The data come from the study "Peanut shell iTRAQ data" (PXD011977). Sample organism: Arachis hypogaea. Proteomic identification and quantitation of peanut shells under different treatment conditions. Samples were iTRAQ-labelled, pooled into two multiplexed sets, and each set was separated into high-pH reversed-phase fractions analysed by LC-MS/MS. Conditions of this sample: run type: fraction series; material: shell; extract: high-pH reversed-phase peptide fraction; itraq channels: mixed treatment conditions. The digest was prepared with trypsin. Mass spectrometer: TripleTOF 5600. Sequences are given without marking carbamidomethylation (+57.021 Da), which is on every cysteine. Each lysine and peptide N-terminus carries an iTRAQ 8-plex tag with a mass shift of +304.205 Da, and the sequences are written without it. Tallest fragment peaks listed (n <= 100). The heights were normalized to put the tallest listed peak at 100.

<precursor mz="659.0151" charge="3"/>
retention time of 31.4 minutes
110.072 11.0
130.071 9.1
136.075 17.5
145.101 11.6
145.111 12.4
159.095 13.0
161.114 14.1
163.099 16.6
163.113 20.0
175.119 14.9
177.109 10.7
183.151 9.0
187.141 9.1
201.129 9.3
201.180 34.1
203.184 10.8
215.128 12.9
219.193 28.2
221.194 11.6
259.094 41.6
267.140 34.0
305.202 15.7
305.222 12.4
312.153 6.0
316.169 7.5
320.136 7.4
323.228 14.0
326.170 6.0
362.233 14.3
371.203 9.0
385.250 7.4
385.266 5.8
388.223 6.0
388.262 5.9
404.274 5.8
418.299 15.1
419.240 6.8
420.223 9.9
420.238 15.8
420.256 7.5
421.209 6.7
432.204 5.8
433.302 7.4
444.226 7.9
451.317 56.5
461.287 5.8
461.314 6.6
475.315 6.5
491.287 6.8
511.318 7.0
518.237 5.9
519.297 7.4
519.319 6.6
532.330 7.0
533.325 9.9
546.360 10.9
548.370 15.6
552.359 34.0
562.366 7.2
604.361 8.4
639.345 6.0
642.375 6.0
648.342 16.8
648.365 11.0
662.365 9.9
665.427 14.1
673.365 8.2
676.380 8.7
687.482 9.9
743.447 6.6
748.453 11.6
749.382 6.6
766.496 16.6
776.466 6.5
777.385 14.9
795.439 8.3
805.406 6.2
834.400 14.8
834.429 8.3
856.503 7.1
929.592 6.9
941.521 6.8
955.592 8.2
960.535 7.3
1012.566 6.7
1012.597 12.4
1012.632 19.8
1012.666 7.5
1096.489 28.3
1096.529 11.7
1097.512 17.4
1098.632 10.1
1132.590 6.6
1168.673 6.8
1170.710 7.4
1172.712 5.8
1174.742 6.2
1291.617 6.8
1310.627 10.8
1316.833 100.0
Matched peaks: 451.317: y1; 552.359: y2; 648.342: b3; 766.496: y4; 420.238: b1; 777.385: b4; 1096.529: b7; 1310.627: b9; 834.429: b5
Suggested sequence: DVEEGFDITLTK
ID confidence: good, 90%
Calculated mass: 1974.0771 Da
Error: -27.1 ppm
Intensity explained: 15%
Backbone bonds with an ion: 9 of 11
Residues whose order the peaks leave open: V2-E3, F6-D7